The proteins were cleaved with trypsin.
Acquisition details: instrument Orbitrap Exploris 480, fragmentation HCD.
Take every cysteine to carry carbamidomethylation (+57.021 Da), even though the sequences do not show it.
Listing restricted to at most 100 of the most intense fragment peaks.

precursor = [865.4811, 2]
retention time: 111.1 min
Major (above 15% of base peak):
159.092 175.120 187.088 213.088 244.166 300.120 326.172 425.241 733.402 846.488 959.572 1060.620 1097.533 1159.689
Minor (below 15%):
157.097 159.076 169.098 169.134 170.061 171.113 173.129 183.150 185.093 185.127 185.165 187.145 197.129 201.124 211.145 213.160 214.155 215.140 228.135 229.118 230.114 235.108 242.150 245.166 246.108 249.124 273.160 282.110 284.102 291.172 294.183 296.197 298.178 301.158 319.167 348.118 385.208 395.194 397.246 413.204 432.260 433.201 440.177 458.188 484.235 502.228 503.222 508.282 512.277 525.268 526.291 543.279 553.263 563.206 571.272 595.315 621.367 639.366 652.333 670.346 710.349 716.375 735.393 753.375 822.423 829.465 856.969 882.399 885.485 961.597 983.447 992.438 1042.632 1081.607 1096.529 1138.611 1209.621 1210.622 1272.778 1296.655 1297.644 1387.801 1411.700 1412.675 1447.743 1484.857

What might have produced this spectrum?
SASPDIVTILPFSQVR
Reliability: almost certain

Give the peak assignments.
| m/z | ion |
|---|---|
| 157.097 | internal SP-CO |
| 159.076 | b2 |
| 173.129 | internal VT-CO |
| 175.120 | y1 |
| 183.150 | internal LP-CO |
| 185.093 | internal SP |
| 185.165 | internal IV-CO |
| 187.145 | internal TI-CO |
| 197.129 | internal TI-H2O |
| 201.124 | internal VT |
| 211.145 | internal LP |
| 213.088 | internal PD |
| 213.160 | internal IV |
| 215.140 | internal TI |
| 228.135 | internal QV |
| 229.118 | internal DI |
| 235.108 | internal FS |
| 246.108 | b3 |
| 282.110 | internal SPD-H2O |
| 300.120 | internal SPD |
| 326.172 | internal PDI |
| 413.204 | internal SPDI |
| 425.241 | internal PDIV |
| 440.177 | b5-H2O |
| 458.188 | b5 |
| 526.291 | internal PDIVT |
| 543.279 | a6 |
| 553.263 | b6-H2O |
| 571.272 | b6 |
| 652.333 | b7-H2O |
| 670.346 | b7 |
| 716.375 | y6-NH3 |
| 733.402 | y6 |
| 753.375 | b8-H2O |
| 829.465 | y7-NH3 |
| 846.488 | y7 |
| 856.969 | prec-NH3²⁺ |
| 959.572 | y8 |
| 1060.620 | y9 |
| 1159.689 | y10 |
| 1272.778 | y11 |
| 1387.801 | y12 |
| 1484.857 | y13 |

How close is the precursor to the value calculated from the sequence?
Against the calculated m/z of 865.4778, the error is +3.8 ppm.

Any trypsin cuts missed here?
None.